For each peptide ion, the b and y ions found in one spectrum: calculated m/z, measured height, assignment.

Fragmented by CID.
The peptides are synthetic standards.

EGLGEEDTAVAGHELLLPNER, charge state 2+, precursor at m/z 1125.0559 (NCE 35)
-----
(418.204,2) y3
(515.257,94) y4
(589.320,1) y10++
(615.262,1) b6
(628.341,51) y5
(674.373,2) y12++
(698.305,1) b14++
(709.891,1) y13++
(730.289,6) b7
(741.425,30) y6
(754.847,3) b15++
(760.415,21) y14++
(811.389,3) b16++
(817.928,6) y15++
(831.337,2) b8
(854.509,34) y7
(867.931,2) b17++
(882.450,9) y16++
(902.374,6) b9
(946.971,4) y17++
(973.479,3) b19++
(975.482,12) y18++
(983.552,40) y8
(1001.442,10) b10
(1032.024,7) y19++
(1038.000,3) b20++
(1060.535,31) y20++
(1072.479,8) b11
(1120.611,1) y9
(1177.632,68) y10
(1248.670,100) y11
(1266.560,14) b13
(1347.738,36) y12
(1395.602,15) b14
(1418.775,19) y13
(1508.686,15) b15
(1519.823,29) y14
(1621.770,42) b16
(1634.850,9) y15
(1734.854,73) b17
(1763.892,4) y16
(1945.950,1) b19
-----

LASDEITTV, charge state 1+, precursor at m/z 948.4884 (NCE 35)
-----
(387.187,9) b4
(433.266,3) y4
(516.230,33) b5
(562.308,3) y5
(629.314,100) b6
(677.335,1) y6
(730.362,53) b7
(764.367,5) y7
(831.409,75) b8
-----

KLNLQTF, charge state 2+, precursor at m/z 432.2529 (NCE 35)
-----
(166.086,49) y1
(242.186,10) b2
(267.134,89) y2
(299.190,2) b5++
(349.713,12) b6++
(356.229,17) b3
(395.193,29) y3
(469.313,37) b4
(508.277,15) y4
(597.372,98) b5
(622.320,11) y5
(698.420,100) b6
-----

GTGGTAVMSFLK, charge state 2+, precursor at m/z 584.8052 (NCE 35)
-----
(216.098,2) b3
(260.197,10) y2
(273.119,6) b4
(374.167,12) b5
(407.265,23) y3
(445.204,11) b6
(448.749,1) y8++
(477.260,2) y9++
(494.297,59) y4
(505.771,17) y10++
(544.273,22) b7
(556.294,16) y11++
(625.338,100) y5
(675.313,19) b8
(724.406,92) y6
(762.345,12) b9
(795.443,89) y7
(896.491,26) y8
(909.413,6) b10
(953.512,15) y9
(1010.534,57) y10
(1022.498,17) b11
-----

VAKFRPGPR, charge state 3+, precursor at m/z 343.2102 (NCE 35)
-----
(171.113,5) b2
(175.119,1) y1
(291.677,2) y5++
(301.692,4) b5++
(329.193,1) y3
(365.211,20) y6++
(426.246,4) y4
(427.256,1) b8++
(429.259,100) y7++
(464.777,86) y8++
-----

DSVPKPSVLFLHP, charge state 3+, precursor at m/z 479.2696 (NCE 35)
-----
(203.066,3) b2
(257.145,3) y4++
(302.135,6) b3
(313.687,9) y5++
(363.221,1) y6++
(366.214,8) y3
(399.187,1) b4
(405.721,3) b8++
(462.263,13) b9++
(513.282,22) y4
(519.311,1) y9++
(535.798,5) b10++
(567.837,100) y10++
(617.371,14) y11++
(626.366,8) y5
(660.887,10) y12++
(711.367,1) b7
(810.436,11) b8
(909.519,2) y8
(923.520,2) b9
-----

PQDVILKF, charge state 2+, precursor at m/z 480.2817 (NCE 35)
-----
(166.086,22) y1
(226.119,30) b2
(294.181,37) y2
(341.146,36) b3
(397.742,10) b7++
(407.265,56) y3
(431.755,4) y7++
(440.214,31) b4
(520.349,11) y4
(553.298,45) b5
(619.418,18) y5
(666.382,100) b6
(734.445,49) y6
(794.477,24) b7
(862.503,10) y7
-----

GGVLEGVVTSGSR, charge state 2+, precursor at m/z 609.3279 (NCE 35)
-----
(175.119,1) y1
(214.119,7) b3
(262.151,5) y2
(319.172,31) y3
(327.203,12) b4
(381.709,2) y8++
(406.204,51) y4
(456.245,30) b5
(502.772,27) y10++
(507.252,74) y5
(513.267,10) b6
(552.306,3) y11++
(580.817,1) y12++
(612.335,2) b7
(705.389,18) y7
(711.404,50) b8
(762.410,100) y8
(812.451,40) b9
(891.453,48) y9
(899.483,22) b10
(956.505,5) b11
(1004.537,7) y10
(1043.537,3) b12
-----

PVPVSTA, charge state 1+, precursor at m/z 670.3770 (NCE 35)
-----
(197.128,3) b2
(278.135,3) y3
(294.181,2) b3
(393.250,8) b4
(474.256,100) y5
(480.282,8) b5
(581.329,11) b6
-----

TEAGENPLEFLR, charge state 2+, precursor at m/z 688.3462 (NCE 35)
-----
(231.098,20) b2
(288.203,11) y2
(302.135,11) b3
(359.156,2) b4
(387.729,2) y6++
(435.271,37) y3
(444.751,3) y7++
(488.199,16) b5
(509.272,2) y8++
(537.783,3) y9++
(564.314,26) y4
(573.301,100) y10++
(602.242,14) b6
(637.822,5) y11++
(677.398,6) y5
(774.451,76) y6
(812.378,6) b8
(888.494,56) y7
(941.421,14) b9
(1017.536,10) y8
(1074.558,32) y9
(1088.490,5) b10
(1145.595,50) y10
(1201.573,12) b11
-----

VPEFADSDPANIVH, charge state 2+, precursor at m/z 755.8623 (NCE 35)
-----
(255.145,6) y2
(326.171,6) b3
(368.229,5) y3
(473.239,6) b4
(482.272,4) y4
(544.277,10) b5
(553.309,1) y5
(593.280,1) y11++
(650.362,100) y6
(657.802,1) y12++
(659.304,19) b6
(706.328,84) y13++
(746.336,4) b7
(765.389,7) y7
(852.421,24) y8
(861.362,84) b8
(967.448,35) y9
(1029.452,4) b10
(1038.485,28) y10
(1143.495,13) b11
(1185.553,20) y11
(1256.579,19) b12
(1314.596,10) y12
(1355.648,27) b13
-----

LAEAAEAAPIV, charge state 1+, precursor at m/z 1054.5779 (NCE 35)
-----
(385.208,1) b4
(456.245,5) b5
(585.288,5) b6
(599.340,2) y6
(656.325,24) b7
(670.377,1) y7
(727.362,100) b8
(824.415,6) b9
(937.499,18) b10
(941.494,12) y10
-----